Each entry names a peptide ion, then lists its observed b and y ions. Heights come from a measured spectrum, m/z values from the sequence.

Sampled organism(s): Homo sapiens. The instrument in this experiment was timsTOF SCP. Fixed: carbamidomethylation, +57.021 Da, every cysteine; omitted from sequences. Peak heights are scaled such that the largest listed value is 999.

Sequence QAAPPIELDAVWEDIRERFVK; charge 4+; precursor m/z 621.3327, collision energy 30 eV
271.140 212 b_3
368.193 376 b_4
465.246 329 b_5
474.293 486 y_7^2+
578.330 452 b_6
596.328 622 y_9^2+
689.367 671 y_10^2+
707.372 999 b_7
738.902 814 y_11^2+
774.420 561 y_12^2+
831.934 739 y_13^2+
834.494 150 y_6
888.476 773 y_14^2+
947.578 513 y_7
952.997 568 y_15^2+
1058.065 506 y_17^2+
1377.727 62 y_10

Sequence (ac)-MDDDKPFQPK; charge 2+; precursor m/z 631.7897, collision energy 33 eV
244.166 878 y_2
289.085 371 b_2
404.112 454 b_3
519.139 666 b_4
519.293 719 y_4
616.345 999 y_5
647.234 545 b_5
744.287 401 b_6
744.440 704 y_6
859.467 68 y_7
891.355 242 b_7
974.494 757 y_8
1019.414 151 b_8
1089.521 469 y_9

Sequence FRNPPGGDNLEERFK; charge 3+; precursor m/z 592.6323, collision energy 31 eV
294.181 496 y_2
304.177 349 b_2
418.220 821 b_3
421.201 999 b_8^2+
450.282 827 y_3
515.273 417 b_4
525.764 674 y_8^2+
554.275 484 y_9^2+
579.325 502 y_4
631.312 386 y_11^2+
663.807 588 b_12^2+
669.347 552 b_6
679.839 834 y_12^2+
708.367 141 y_5
736.860 496 y_13^2+
741.858 466 b_13^2+
815.392 650 b_14^2+
821.452 938 y_6
841.395 405 b_8
935.495 423 y_7
955.438 337 b_9
1261.617 282 y_11

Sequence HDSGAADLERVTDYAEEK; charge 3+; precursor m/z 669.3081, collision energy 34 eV
253.093 204 b_2
270.114 516 b_6^2+
276.155 476 y_2
340.125 296 b_3
384.170 451 b_8^2+
405.198 356 y_3
468.184 456 b_5
476.235 404 y_4
526.741 404 b_10^2+
539.221 276 b_6
555.775 208 y_9^2+
576.276 348 b_11^2+
626.799 260 b_12^2+
639.298 48 y_5
654.248 300 b_7
676.838 384 y_11^2+
684.313 300 b_13^2+
754.325 284 y_6
765.845 516 b_14^2+
767.332 168 b_8
801.363 220 b_15^2+
805.389 380 y_14^2+
833.900 451 y_15^2+
855.373 380 y_7
865.884 376 b_16^2+
877.416 471 y_16^2+
896.374 180 b_9
930.406 448 b_17^2+
934.929 999 y_17^2+
954.441 224 y_8
1151.544 144 b_11
1239.585 220 y_10

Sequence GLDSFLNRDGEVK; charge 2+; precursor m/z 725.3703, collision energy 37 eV
246.181 552 y_2
432.245 491 y_4
547.272 552 y_5
633.324 999 b_6
703.373 657 y_6
817.416 535 y_7
930.500 579 y_8
1077.569 254 y_9
1164.601 315 y_10
1204.559 482 b_11
1279.628 587 y_11

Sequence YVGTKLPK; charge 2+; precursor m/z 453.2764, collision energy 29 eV
244.166 519 y_2
263.139 863 b_2
357.250 999 y_3
586.392 616 y_5
643.414 847 y_6
742.482 304 y_7
759.440 72 b_7

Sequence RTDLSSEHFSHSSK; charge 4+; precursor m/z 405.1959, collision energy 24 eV
258.156 748 b_2
321.177 421 y_3
373.183 748 b_3
415.201 781 y_7^2+
458.236 843 y_4
463.720 129 b_8^2+
486.267 503 b_4
523.239 999 y_9^2+
545.268 469 y_5
566.755 693 y_10^2+
573.299 605 b_5
680.810 544 y_12^2+
692.336 612 y_6
789.374 245 b_7
829.395 584 y_7

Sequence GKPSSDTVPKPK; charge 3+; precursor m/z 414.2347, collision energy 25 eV
244.166 999 y_2
469.313 657 y_4
528.290 815 y_10^2+
572.267 907 b_6
669.429 697 y_6
673.315 933 b_7
958.520 710 y_9

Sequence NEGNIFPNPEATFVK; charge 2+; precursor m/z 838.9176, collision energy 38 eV
415.157 583 b_4
494.297 583 y_4
528.241 492 b_5
565.334 795 y_5
675.310 999 b_6
791.430 386 y_7
1002.525 530 y_9
1149.594 182 y_10
1262.678 719 y_11

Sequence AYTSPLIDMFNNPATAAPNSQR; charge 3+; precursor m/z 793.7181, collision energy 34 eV
235.108 611 b_2
506.762 894 y_10^2+
601.305 651 y_5
672.342 394 y_6
743.379 519 y_7
746.408 408 b_7
844.427 434 y_8
915.464 999 y_9
1012.517 361 y_10
1022.499 683 y_19^2+
1240.603 348 y_12

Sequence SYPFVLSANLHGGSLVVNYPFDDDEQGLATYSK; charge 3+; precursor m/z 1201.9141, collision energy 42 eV
234.145 326 y_2
495.224 617 b_4
498.256 149 y_4
569.293 468 y_5
594.292 907 b_5
671.294 510 y_12^2+
707.376 404 b_6
739.398 326 y_7
793.354 326 y_14^2+
821.933 666 b_16^2+
867.457 595 y_8
871.467 999 b_17^2+
874.886 475 y_15^2+
928.489 673 b_18^2+
931.908 723 y_16^2+
1010.020 659 b_19^2+
1449.183 453 y_27^2+
1505.725 64 y_28^2+
1518.225 517 b_28^2+
1585.702 262 y_14

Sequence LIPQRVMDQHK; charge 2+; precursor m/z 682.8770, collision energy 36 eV
412.230 469 y_3
527.257 999 y_4
658.298 683 y_5
707.456 968 b_6
757.366 469 y_6
838.497 612 b_7
913.467 285 y_7
953.524 530 b_8
1081.582 816 b_9
1138.579 714 y_9

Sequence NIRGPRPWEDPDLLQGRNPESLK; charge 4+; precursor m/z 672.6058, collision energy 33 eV
347.229 999 y_3
441.257 467 b_4
514.778 848 y_9^2+
553.796 941 b_9^2+
571.320 65 y_10^2+
573.324 518 y_5
611.310 719 b_10^2+
627.862 798 y_11^2+
687.367 302 y_6
717.350 985 b_12^2+
733.902 862 y_13^2+
773.892 769 b_13^2+
830.434 518 b_14^2+
900.490 489 y_8
997.503 446 y_17^2+

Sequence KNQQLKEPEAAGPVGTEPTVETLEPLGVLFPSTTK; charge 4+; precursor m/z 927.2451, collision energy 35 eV
349.208 397 y_3
436.240 246 y_4
533.293 364 y_5
580.340 999 y_11^2+
612.346 192 b_5
619.330 282 b_11^2+
644.861 364 y_12^2+
680.361 147 y_6
751.927 344 y_14^2+
793.445 336 y_7
824.936 381 b_16^2+
869.484 299 b_7
889.458 364 b_17^2+
892.514 201 y_8
937.984 303 b_18^2+
949.535 287 y_9
988.508 282 b_19^2+
1038.042 410 b_20^2+
1102.563 405 b_21^2+
1153.087 303 b_22^2+
1159.672 270 y_11
1274.151 279 b_24^2+
1401.799 37 y_13
1679.382 37 b_32^2+